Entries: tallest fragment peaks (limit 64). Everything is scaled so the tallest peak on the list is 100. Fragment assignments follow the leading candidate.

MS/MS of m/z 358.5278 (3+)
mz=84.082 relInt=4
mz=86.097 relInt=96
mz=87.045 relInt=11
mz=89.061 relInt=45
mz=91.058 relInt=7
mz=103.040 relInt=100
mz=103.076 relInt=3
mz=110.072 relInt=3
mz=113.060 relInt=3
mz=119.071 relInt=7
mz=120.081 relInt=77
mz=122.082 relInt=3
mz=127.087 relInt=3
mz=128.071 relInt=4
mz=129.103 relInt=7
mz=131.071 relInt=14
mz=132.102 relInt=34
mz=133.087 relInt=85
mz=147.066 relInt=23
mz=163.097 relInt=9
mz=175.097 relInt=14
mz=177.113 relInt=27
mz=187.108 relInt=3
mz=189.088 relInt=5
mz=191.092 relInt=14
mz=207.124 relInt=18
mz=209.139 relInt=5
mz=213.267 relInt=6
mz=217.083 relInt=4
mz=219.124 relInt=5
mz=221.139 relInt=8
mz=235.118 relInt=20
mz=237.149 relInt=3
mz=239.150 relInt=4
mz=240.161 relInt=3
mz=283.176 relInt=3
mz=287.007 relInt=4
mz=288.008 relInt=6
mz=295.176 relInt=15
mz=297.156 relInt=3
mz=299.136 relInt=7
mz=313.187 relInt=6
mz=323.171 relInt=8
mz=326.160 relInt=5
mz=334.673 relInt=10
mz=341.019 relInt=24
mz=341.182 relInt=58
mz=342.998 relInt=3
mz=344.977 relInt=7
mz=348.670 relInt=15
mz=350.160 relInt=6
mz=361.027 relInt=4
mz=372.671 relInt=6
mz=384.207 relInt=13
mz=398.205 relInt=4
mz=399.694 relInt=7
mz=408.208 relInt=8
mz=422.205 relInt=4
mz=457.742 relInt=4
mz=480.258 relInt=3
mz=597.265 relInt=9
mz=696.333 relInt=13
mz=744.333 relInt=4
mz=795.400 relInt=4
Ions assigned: 84.082 immonium K-NH3, 86.097 immonium L/I, 110.072 immonium H, 120.081 immonium F, 132.102 y1, 189.088 a2, 217.083 b2, 299.136 b5++, 348.670 b6++, 398.205 b7++, 480.258 int KHDV, 597.265 b5, 696.333 b6, 795.400 b7
Best candidate: SEKHDVVFL
Conf.: near certain, 99%
Modifications: none; Chemical formula: C49H76N12O15; Precursor mass error: +5.8 ppm; Matched intensity: 30%; Protein match: Clathrin heavy chain 1 (CLTC, Q00610); Protein positions: 267-275; Measured neutral mass: 1072.562 Da; Residues whose order the peaks leave open: S1-E2, K3-D5

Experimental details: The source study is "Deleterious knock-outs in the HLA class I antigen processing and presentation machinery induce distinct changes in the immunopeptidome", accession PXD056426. The origin of the sample is Homo sapiens. The sample: strain: HAP1; material: cultured cells; extract: HLA class I immunopeptides (W6/32 immunoprecipitation). No protease step here; the peptides were measured undigested. Run on Q Exactive HF, fragmented with HCD.